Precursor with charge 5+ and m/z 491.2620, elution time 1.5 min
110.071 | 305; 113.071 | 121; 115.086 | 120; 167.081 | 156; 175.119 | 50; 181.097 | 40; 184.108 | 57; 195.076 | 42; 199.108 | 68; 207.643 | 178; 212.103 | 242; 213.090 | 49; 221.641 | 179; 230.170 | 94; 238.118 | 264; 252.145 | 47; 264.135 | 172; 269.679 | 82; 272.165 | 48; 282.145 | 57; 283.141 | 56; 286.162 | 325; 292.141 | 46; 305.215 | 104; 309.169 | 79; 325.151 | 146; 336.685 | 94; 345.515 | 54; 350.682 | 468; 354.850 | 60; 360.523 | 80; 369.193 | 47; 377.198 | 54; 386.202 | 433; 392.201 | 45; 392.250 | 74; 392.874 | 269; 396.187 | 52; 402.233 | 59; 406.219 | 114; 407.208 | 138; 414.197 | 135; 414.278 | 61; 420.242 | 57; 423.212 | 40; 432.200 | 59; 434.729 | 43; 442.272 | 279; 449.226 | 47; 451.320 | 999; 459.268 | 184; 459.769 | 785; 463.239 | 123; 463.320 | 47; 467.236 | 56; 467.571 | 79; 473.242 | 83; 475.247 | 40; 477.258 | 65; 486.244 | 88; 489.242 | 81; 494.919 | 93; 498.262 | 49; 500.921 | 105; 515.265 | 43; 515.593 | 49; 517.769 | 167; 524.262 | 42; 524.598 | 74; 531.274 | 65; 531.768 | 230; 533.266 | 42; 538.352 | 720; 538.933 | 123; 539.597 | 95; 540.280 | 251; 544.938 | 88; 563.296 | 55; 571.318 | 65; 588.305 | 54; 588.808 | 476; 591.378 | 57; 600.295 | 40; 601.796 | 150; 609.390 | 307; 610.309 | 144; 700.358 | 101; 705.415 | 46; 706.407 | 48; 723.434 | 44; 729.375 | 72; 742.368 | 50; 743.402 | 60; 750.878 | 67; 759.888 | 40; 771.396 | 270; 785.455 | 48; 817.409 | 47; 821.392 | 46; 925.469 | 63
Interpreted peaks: 110.071 H immonium, 181.097 int. PT-H2O, 184.108 int. NP-CO, 199.108 int. PT, 212.103 int. NP, 221.641 b1^2+, 269.679 y2^2+, 283.141 int. PNA, 286.162 b2^2+, 292.141 int. PGH, 305.215 whole tag, 350.682 b3^2+, 354.850 b7^3+, 377.198 b4-H2O^2+, 386.202 b4^2+, 402.233 y5-NH3^2+, 407.208 b8^3+, 414.197 int. PTTN, 414.278 a1, 434.729 b5^2+, 442.272 b1, 449.226 int. PGHR(cit), 451.320 y1, 463.239 b6^2+, 473.242 b10^3+, 531.768 b7^2+, 538.352 y2, 544.938 b12^3+, 571.318 b2, 591.378 y3-H2O, 601.796 b8-NH3^2+, 609.390 y3, 610.309 b8^2+, 700.358 b3, 705.415 y4-H2O, 706.407 y4-NH3, 723.434 y4, 743.402 a4, 750.878 b11-H2O^2+, 759.888 b11^2+, 771.396 b4, 925.469 b6
Proposed peptides: {"(tmtpro)-HEEAPGHR(cit)PTTNPNASK(tmtpro)": 0.90}
Calculated mass: 2451.2752 Da; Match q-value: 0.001; Protein: Cysteine and glycine-rich protein 1 (CSRP1, P21291); Species: Homo sapiens; Residues the ladder does not order: P9-T10

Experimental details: The specimen is from Homo sapiens. Urea lysis, LysC/trypsin digestion, HLB desalting, TMT labelling with a pooled internal standard per batch, high-pH reversed-phase offline fractionation, nano C18 180-min gradient, data-dependent HCD MS/MS on Orbitrap Astral. Recorded for this sample: run type: fraction series; material: spinal cord tissue; extract: high-pH reversed-phase peptide fraction; fraction: 55. The protein sample was treated with trypsin for digestion. Instrument and fragmentation method: Orbitrap Astral, HCD.